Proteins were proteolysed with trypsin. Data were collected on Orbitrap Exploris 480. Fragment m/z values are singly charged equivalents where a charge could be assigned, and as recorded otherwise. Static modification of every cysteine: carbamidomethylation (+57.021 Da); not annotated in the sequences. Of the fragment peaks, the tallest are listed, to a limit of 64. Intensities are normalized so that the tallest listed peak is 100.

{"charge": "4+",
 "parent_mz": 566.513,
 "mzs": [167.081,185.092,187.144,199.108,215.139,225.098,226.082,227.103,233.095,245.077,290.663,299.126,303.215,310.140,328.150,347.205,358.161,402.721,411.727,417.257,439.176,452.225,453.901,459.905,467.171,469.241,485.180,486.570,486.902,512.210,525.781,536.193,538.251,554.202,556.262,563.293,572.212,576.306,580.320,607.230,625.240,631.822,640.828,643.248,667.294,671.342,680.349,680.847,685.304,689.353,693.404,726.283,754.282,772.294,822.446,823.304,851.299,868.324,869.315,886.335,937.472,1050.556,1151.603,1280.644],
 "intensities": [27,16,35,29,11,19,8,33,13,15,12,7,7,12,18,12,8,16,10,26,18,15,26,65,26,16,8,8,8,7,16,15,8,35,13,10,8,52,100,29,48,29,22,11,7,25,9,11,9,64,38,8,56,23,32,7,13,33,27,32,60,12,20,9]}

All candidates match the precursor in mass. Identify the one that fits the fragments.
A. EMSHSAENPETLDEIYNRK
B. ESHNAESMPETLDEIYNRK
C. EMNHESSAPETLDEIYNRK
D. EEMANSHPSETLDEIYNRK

Candidate A: EMSHSAENPETLDEIYNRK. The number of matched b and y ions is 23 for A, 19 for B, 19 for C and 16 for D.

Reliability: very strong, 99%
Peak annotations: 303.215 y2, 417.257 y3, 580.320 y4, 290.663 y4++, 693.404 y5, 347.205 y5++, 822.446 y6, 411.727 y6++, 937.472 y7, 469.241 y7++, 1050.556 y8, 525.781 y8++, 1151.603 y9, 576.306 y9++, 1280.644 y10, 640.828 y10++, 689.353 y11++, 459.905 y11+++, 485.180 b4, 572.212 b5, 643.248 b6, 772.294 b7, 886.335 b8, 563.293 y4-NH3, 402.721 y6-H2O++, 631.822 y10-H2O++, 680.349 y11-H2O++, 680.847 y11-NH3++, 467.171 b4-H2O, 554.202 b5-H2O, 625.240 b6-H2O, 754.282 b7-H2O, 868.324 b8-H2O, 869.315 b8-NH3, 233.095 a2, 187.144 TL-CO internal, 199.108 PE-CO internal, 215.139 TL internal, 225.098 SH internal, 227.103 PE internal, 245.077 DE internal, 310.140 PET-H2O internal, 328.150 PET internal, 358.161 LDE internal, 556.262 PETLD internal, 685.304 PETLDE internal